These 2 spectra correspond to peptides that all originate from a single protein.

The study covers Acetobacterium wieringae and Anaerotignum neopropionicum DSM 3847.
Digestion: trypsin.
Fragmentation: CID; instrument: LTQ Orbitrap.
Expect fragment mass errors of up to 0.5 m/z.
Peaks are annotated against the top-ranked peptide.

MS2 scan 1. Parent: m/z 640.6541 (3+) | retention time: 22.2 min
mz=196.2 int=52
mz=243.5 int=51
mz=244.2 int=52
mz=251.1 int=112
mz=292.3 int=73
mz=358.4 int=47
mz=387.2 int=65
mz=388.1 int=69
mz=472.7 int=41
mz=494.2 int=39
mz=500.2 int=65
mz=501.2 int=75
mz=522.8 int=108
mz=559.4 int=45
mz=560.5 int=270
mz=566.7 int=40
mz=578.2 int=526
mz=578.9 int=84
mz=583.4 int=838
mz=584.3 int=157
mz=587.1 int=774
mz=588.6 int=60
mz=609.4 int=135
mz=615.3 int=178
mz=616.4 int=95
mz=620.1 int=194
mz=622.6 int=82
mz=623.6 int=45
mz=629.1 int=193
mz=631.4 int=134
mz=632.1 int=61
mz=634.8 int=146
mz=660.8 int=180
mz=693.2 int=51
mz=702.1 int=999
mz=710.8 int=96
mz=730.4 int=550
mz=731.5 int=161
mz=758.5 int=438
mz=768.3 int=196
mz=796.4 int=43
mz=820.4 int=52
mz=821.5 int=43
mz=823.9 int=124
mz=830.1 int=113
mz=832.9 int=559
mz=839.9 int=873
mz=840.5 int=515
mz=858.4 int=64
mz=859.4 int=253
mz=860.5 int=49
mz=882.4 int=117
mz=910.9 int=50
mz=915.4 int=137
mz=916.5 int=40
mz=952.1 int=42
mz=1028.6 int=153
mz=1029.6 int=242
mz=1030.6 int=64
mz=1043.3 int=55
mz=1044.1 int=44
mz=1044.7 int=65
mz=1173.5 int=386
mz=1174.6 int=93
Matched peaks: 244.2 (y2); 583.4 (y5); 292.3 (y5²⁺); 730.4 (y6); 859.4 (y7); 494.2 (y8²⁺); 1044.7 (y9); 587.1 (y10²⁺); 702.1 (y12²⁺); 758.5 (y13²⁺); 839.9 (y14²⁺); 560.5 (y14³⁺); 387.2 (b3-H2O); 615.3 (b5-H2O); 858.4 (b7-H2O); 915.4 (b8-H2O); 830.1 (b14-H2O²⁺); 660.8 (b11-NH3²⁺ or b11-H2O²⁺); 634.8 (p-H2O³⁺); 584.3 (y5+i); 731.5 (y6+i); 860.5 (y7+i); 916.5 (b8-H2O+i)
Interpretation: QIYLDDQGKEFPQNPK
How sure: high

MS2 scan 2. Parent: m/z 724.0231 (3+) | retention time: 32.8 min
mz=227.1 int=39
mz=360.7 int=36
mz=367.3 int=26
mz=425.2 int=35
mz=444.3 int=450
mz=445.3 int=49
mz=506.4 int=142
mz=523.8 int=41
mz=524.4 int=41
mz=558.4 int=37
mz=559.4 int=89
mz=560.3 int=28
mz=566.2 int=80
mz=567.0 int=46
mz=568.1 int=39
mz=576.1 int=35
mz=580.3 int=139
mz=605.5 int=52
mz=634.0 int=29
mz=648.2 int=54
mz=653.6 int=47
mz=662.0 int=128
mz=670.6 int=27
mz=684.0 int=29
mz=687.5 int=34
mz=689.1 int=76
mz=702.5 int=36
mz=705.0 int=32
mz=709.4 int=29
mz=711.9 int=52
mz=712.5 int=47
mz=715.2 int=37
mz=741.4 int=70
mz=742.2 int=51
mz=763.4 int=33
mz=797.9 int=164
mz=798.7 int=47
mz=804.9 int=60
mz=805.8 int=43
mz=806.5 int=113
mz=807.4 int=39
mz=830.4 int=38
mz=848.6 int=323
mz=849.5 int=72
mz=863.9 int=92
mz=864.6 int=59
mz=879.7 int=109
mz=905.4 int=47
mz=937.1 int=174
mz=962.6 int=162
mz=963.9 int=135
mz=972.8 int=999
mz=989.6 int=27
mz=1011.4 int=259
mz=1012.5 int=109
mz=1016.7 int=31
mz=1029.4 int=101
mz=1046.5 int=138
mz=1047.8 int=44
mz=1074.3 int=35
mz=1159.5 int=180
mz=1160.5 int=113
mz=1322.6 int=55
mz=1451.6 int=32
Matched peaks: 444.3 (y4); 559.4 (y5); 848.6 (y7); 1011.4 (y8); 506.4 (y8²⁺); 684.0 (y11²⁺); 741.4 (y12²⁺); 879.7 (y14²⁺); 937.1 (y15²⁺); 972.8 (y16²⁺); 1029.4 (y17²⁺); 227.1 (b2); 1046.5 (b9); 523.8 (b9²⁺); 1159.5 (b10); 580.3 (b10²⁺); 1322.6 (b11); 662.0 (b11²⁺); 806.5 (b13²⁺); 863.9 (b14²⁺); 830.4 (y7-H2O); 558.4 (b5-H2O); 445.3 (y4+i); 560.3 (y5+i); 849.5 (y7+i); 1012.5 (y8+i); 1160.5 (b10+i)
Interpretation: ILADYIDKNIYEC[Carbamidomethyl]DPTAR
How sure: high

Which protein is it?
Pyruvate, phosphate dikinase (ppdK, A0A136WJ78, Anaerotignum neopropionicum).

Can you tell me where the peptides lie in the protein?
QIYLDDQGKEFPQNPK (186-201), ILADYIDKNIYECDPTAR (785-802).

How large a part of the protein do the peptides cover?
They cover 4% of the protein, 34 of its 881 residues.